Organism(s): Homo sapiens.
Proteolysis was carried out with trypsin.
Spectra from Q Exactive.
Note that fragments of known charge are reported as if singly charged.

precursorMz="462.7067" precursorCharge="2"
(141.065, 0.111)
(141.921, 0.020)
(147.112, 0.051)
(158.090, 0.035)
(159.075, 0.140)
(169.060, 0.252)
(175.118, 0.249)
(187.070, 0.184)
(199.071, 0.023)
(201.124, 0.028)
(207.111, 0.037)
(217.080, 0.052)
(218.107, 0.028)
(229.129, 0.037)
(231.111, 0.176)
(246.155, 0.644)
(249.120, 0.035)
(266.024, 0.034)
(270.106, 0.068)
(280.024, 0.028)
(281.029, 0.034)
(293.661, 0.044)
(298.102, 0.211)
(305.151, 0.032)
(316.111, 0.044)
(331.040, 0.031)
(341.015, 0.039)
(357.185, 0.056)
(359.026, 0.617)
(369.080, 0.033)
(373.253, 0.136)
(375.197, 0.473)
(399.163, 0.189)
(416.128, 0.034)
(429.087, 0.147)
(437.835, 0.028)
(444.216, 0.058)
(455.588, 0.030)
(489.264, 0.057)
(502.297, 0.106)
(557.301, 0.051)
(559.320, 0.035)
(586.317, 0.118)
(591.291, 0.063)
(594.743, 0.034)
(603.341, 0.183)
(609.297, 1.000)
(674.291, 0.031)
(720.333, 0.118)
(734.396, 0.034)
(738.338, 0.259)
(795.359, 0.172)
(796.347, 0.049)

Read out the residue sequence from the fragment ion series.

A precursor at m/z 462.7067 with charge 2+ means a neutral mass of 923.399 Da.

y ladder, starting at 19.018 for water plus a proton, read from the C-terminus:
y1 175.118: +156.100 = R
y2 246.155: +71.037 = A
y3 375.197: +129.042 = E
y5 609.297: +234.100 = a gap that could be A + Y, or F + S, or H + P
y6 738.338: +129.041 = E
y7 795.359: +57.021 = G
From the last y ion to the intact peptide (MH+): 129.05 = E

b series | from N-terminus | start H+ (1.007):
b 187.070: +186.063 = a gap that could be W, or A + D, or E + G
b 316.111: +129.041 = E

Partial sequence: EGE<gap 234.100>EAR.

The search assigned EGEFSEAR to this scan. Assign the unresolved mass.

Gap 234.100 -> FS (234.100)
The whole peptide comes to 923.398 Da, against 923.399 measured.

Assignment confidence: 99%
Identified fragments: 158.090: y1-NH3, 159.075: a2, 169.060: b2-H2O, 175.118: y1, 187.070: b2, 199.071: internal SE-H2O, 217.080: internal SE, 229.129: y2-NH3, 246.155: y2, 298.102: b3-H2O, 305.151: y5 2+, 316.111: b3, 357.185: y3-H2O, 375.197: y3, 444.216: y4-H2O, 591.291: y5-H2O, 609.297: y5, 720.333: y6-H2O, 738.338: y6, 795.359: y7